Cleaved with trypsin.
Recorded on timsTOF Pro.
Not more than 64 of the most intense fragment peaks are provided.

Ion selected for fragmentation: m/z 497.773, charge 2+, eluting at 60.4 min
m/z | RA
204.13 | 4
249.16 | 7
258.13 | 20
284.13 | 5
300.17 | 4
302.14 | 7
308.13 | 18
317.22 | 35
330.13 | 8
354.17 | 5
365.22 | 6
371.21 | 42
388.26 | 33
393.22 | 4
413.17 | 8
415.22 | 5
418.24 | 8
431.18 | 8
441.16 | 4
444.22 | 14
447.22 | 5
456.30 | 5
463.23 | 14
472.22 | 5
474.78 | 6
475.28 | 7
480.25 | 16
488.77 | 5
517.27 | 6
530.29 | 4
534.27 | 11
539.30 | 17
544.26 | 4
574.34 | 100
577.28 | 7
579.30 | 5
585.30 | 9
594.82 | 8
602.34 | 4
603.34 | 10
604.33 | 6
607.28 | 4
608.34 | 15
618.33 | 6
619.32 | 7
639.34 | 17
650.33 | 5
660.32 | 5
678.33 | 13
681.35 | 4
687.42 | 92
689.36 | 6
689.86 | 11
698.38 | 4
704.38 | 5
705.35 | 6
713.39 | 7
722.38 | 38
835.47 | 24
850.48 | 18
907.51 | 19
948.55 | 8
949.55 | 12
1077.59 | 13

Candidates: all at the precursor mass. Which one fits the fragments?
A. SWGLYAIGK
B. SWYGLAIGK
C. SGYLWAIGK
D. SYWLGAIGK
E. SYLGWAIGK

Result: C, SGYLWAIGK. Series b and y, matched ions: 7 for A, 6 for B, 10 for C, 6 for D and 7 for E.

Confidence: 99%
Matched peaks:
204.13 → y2
258.13 → internal-WA
300.17 → internal-LW
308.13 → b3
317.22 → y3
371.21 → internal-LWA
388.26 → y4
463.23 → internal-YLW
488.77 → precursor-H2O++
534.27 → internal-YLWA
574.34 → y5
579.30 → a5
607.28 → b5
650.33 → a6
660.32 → b6-H2O
678.33 → b6
687.42 → y6
850.48 → y7
907.51 → y8